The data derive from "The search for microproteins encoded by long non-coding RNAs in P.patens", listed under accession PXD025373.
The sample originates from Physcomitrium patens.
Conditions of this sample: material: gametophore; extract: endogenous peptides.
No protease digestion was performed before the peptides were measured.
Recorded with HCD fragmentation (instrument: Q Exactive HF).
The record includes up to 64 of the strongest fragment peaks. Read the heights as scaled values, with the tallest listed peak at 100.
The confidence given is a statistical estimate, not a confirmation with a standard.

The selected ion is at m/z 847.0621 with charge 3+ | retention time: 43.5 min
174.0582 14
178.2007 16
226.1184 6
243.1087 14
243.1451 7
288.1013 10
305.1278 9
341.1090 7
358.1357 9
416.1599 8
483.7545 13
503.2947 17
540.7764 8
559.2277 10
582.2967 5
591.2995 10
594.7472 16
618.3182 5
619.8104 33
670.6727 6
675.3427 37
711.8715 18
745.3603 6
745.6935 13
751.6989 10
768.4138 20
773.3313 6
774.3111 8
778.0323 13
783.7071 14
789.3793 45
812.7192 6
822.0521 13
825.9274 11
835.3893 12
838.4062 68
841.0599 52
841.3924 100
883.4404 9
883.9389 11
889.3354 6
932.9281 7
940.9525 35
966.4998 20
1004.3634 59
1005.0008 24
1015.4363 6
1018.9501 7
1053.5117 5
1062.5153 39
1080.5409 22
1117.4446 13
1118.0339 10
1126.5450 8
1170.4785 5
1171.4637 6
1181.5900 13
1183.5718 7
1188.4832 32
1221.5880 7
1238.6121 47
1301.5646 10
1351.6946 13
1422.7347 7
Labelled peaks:
174.0582 b1
243.1087 internal NQ
243.1451 y5-H2O++
288.1013 b2
358.1357 internal NQD
416.1599 b3
483.7545 y9++
503.2947 y5
540.7764 y10++
559.2277 b9++
582.2967 y11-H2O++
591.2995 y11++
594.7472 b10++
618.3182 y6
619.8104 y12++
675.3427 y7
711.8715 y14++
768.4138 y15++
774.3111 b6
789.3793 y22+++
825.9274 y16++
838.4062 y8
841.0599 precursor-H2O+++
841.3924 precursor-NH3+++
883.4404 y17++
883.9389 y17++ isotope
889.3354 b7
932.9281 b16++
940.9525 y18++
966.4998 y9
1004.3634 b8
1005.0008 y19++
1018.9501 b18++
1053.5117 y20-H2O++
1062.5153 y20++
1080.5409 y10
1117.4446 b9
1118.0339 y21-NH3++
1126.5450 y21++
1170.4785 b10-H2O
1171.4637 b10-NH3
1181.5900 y11
1183.5718 y22++
1188.4832 b10
1221.5880 y12-NH3
1238.6121 y12
1301.5646 b11
1351.6946 y13
1422.7347 y14
Possible identities:
  (+42.01)-MNQDKDDDIALGTNKYGDRSALG - 0.99
PTMs: acetylation on the N-terminus | Share of listed intensity explained: 87% | Backbone bonds with an ion: 18 of 22 | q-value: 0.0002 | Precursor neutral mass: 2538.164 Da | Order taken from the database: R19-G23